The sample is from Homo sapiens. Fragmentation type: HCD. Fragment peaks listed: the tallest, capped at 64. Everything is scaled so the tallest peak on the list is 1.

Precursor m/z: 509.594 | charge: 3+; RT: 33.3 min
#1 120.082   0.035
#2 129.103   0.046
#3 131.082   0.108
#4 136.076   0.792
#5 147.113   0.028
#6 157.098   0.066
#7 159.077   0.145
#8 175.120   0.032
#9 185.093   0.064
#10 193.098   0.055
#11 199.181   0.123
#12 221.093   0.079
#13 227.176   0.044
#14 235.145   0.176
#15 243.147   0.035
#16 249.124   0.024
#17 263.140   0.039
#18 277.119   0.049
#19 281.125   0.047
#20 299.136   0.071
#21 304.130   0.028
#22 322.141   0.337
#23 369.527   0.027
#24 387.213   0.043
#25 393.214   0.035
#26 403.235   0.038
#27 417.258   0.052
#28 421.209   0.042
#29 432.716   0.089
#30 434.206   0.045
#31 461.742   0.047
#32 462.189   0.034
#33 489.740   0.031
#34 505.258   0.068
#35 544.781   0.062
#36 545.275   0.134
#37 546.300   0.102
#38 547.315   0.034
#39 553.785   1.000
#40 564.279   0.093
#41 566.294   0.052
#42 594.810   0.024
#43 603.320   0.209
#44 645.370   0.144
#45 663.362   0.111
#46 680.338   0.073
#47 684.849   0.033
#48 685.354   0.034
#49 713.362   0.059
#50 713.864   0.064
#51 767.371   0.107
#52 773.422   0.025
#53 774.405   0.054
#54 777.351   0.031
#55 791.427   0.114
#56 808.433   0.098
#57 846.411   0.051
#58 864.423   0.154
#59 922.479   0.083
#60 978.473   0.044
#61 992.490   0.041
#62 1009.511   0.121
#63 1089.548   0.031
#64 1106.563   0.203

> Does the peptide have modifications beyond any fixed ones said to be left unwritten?
None to report.

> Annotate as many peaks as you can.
{"131.082": "y2++ +KN", "417.258": "y3 +R", "546.300": "y4 +E", "645.370": "y5 +V", "808.433": "y6 +Y", "922.479": "y7 +N", "461.742": "y7++", "1009.511": "y8 +S", "505.258": "y8++", "1106.563": "y9 +P", "553.785": "y9++", "603.320": "y10++ +V", "684.849": "y11++ +Y", "713.362": "y12++ +G", "159.077": "b2 +TG", "322.141": "b3 +Y", "421.209": "b4 +V", "243.147": "y2-H2O", "992.490": "y8-NH3", "544.781": "y9-H2O++", "545.275": "y9-NH3++", "594.810": "y10-NH3++", "304.130": "b3-H2O", "393.214": "a4", "157.098": "PS-CO internal", "185.093": "PS internal", "193.098": "GY-CO internal", "221.093": "GY internal", "235.145": "YV-CO internal", "263.140": "YV internal", "281.125": "PSN-H2O internal", "299.136": "PSN internal", "136.076": "imm(Y)", "685.354": "y11++ M+1", "713.864": "y12++ M+1"}

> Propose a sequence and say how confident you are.
  TGYVPSNYVERKN (99%)

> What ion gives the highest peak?
m/z: 553.785 | Ion: y9++ | Description: the last 9 residues (PSNYVERKN), charge 2+

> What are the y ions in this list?
y2, y3, y4, y5, y6, y7, y8, y9, y10, y11 and y12.

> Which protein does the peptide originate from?
Cytoplasmic protein NCK2 (NCK2, O43639), residues 48 to 60.